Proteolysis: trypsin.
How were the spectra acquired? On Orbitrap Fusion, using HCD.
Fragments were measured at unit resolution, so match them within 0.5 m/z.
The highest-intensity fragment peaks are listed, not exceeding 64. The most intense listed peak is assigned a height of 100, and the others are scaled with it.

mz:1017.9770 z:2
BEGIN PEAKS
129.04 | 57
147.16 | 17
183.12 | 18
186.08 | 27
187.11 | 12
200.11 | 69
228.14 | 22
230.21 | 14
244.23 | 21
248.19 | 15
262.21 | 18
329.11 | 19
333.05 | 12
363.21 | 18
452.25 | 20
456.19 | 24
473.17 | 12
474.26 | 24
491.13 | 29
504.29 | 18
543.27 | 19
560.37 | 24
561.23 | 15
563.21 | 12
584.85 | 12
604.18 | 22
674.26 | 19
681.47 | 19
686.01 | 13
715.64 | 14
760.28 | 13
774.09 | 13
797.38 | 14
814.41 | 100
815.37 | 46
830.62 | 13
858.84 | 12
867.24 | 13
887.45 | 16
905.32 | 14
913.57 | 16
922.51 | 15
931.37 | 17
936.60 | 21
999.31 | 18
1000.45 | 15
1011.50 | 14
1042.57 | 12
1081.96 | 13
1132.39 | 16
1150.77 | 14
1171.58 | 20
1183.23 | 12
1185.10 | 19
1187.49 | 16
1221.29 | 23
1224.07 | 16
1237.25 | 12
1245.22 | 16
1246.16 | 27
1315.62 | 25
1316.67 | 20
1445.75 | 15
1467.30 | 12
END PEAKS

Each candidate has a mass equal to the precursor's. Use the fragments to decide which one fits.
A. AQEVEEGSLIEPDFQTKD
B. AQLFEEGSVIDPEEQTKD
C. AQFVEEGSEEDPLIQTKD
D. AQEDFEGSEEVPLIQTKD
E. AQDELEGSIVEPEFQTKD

Candidate D, AQEDFEGSEEVPLIQTKD. A count of matched b and y ions gives 8 for A, 4 for B, 8 for C, 12 for D and 8 for E.

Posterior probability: 0.99
Ions assigned: 183.12 (b2-NH3); 200.11 (b2); 262.21 (y2); 329.11 (b3); 363.21 (y3); 473.17 (y4-H2O); 491.13 (y4); 563.21 (a5); 604.18 (y5); 760.28 (b7-NH3); 797.38 (y7-NH3); 814.41 (y7); 815.37 (y7 M+1); 913.57 (y8); 1042.57 (y9); 1171.58 (y10); 1221.29 (b11); 1315.62 (y12); 1316.67 (y12 M+1)